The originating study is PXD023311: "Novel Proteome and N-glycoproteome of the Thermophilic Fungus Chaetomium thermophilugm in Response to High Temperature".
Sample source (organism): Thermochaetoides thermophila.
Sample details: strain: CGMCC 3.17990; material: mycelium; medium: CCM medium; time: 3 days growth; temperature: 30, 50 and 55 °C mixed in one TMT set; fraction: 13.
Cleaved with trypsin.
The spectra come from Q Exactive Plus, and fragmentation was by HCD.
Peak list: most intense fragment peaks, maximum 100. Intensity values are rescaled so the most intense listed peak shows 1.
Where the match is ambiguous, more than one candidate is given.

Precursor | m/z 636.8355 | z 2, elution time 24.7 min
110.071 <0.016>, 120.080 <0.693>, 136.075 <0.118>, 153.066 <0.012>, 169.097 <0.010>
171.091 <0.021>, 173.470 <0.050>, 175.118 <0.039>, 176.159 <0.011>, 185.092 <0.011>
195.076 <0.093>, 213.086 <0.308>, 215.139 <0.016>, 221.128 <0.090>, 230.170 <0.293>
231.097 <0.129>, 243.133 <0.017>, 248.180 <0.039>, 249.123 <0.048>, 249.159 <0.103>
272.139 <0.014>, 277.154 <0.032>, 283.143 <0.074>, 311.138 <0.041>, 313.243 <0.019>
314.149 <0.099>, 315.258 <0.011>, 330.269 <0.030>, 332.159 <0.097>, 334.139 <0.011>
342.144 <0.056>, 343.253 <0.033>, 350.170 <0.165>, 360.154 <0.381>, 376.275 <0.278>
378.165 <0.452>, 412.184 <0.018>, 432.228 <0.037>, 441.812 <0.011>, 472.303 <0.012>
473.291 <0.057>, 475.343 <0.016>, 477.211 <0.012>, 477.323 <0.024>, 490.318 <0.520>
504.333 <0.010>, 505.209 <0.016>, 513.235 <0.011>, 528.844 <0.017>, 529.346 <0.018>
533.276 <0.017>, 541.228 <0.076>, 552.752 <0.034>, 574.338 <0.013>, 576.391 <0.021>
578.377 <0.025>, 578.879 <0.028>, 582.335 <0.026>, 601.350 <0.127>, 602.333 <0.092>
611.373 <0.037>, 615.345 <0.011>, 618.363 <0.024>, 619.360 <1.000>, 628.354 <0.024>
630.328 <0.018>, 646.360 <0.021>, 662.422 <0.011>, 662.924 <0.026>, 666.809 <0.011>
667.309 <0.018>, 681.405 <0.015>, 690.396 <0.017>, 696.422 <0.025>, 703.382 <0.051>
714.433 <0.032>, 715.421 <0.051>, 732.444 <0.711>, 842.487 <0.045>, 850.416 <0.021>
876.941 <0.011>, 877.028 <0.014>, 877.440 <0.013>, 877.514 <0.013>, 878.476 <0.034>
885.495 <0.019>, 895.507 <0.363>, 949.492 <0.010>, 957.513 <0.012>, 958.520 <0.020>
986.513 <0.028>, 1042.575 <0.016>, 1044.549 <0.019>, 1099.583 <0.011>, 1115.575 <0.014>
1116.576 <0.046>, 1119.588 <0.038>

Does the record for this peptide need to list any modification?
Yes - acetylation on the N-terminus and a TMT 6/10/11-plex tag on K8.

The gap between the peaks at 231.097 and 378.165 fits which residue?
Gap 147.068: phenylalanine (F), residue mass 147.068.

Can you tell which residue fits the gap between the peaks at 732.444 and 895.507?
For a gap of 163.063, the match is tyrosine (Y), with residue mass 163.063.

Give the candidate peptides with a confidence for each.
(+42.01)-STFYIENK(+229.16)
Probability correct: 0.99
Close rivals: n/a

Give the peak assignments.
120.080	imm. F
136.075	imm. Y
213.086	b2-H2O
215.139	internal-IE-CO
221.128	internal-TF-CO
230.170	cleaved tag
231.097	b2
243.133	internal-IE
249.123	internal-TF
249.159	internal-YI-CO
277.154	internal-YI
283.143	internal-FY-CO
311.138	internal-FY
350.170	a3
360.154	b3-H2O
376.275	y1
378.165	b3
412.184	internal-TFY
473.291	y2-NH3
490.318	y2
513.235	a4
541.228	b4
601.350	y3-H2O
602.333	y3-NH3
619.360	y3
714.433	y4-H2O
715.421	y4-NH3
732.444	y4
878.476	y5-NH3
895.507	y5
1042.575	y6